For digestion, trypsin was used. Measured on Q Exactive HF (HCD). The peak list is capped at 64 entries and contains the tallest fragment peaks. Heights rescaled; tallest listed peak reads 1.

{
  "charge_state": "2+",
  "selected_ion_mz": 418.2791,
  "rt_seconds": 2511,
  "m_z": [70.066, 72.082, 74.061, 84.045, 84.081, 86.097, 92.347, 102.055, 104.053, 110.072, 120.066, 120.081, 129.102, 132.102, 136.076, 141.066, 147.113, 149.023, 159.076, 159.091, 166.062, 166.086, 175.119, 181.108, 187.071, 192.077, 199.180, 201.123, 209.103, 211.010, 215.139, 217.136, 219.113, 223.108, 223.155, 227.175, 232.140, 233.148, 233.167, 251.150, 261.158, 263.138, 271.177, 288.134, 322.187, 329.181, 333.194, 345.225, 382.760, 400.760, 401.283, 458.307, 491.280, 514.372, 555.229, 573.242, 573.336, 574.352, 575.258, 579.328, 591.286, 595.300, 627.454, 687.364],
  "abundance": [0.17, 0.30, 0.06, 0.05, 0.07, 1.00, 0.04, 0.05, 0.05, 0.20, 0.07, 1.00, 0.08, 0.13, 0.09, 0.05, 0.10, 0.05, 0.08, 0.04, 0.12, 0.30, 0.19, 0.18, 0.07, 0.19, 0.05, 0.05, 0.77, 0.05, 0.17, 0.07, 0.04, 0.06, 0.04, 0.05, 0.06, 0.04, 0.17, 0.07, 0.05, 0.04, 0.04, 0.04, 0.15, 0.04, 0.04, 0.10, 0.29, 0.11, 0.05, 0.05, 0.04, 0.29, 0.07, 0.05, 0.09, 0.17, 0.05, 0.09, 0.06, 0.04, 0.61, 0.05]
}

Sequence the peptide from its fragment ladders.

Neutral precursor mass: 834.544 Da, from m/z 418.2791 at charge 2+.

y ladder, read from the C-terminal end, beginning with water plus a proton (19.018):
y1 175.119: +156.101 = R
y3 401.283: +226.164 = tentatively L/I + L/I
y4 514.372: +113.089 = L/I
y5 627.454: +113.082 = L/I
Spacing between the final y ion and MH+: 208.10 = a gap that fits A + H (order open)

For the b series, read from the N-terminus and start from a proton (1.007):
b2 209.103: +208.096 = a gap that fits A + H (order open)
b3 322.187: +113.084 = L/I

From these steps alone: [208.096]LL[226.164]R. I and L are not distinguished.

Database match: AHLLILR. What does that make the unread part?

AH weighs 208.096, for the gap of 208.096.
IL weighs 226.168, for the gap of 226.164.
Its calculated mass is 834.544 Da, and the precursor gives 834.544.

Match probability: 98%
Fragment assignments:
m/z 86.097: immonium L/I
m/z 209.103: b2+
m/z 627.454: y5+
m/z 514.372: y4+
m/z 382.760: y6++
m/z 110.072: immonium H
m/z 175.119: y1+
m/z 181.108: a2+
m/z 322.187: b3+
m/z 251.150: HL internal
m/z 401.283: y3+
m/z 227.175: LL internal
m/z 199.180: LL-CO internal
m/z 223.155: HL-CO internal
m/z 271.177: y2-NH3+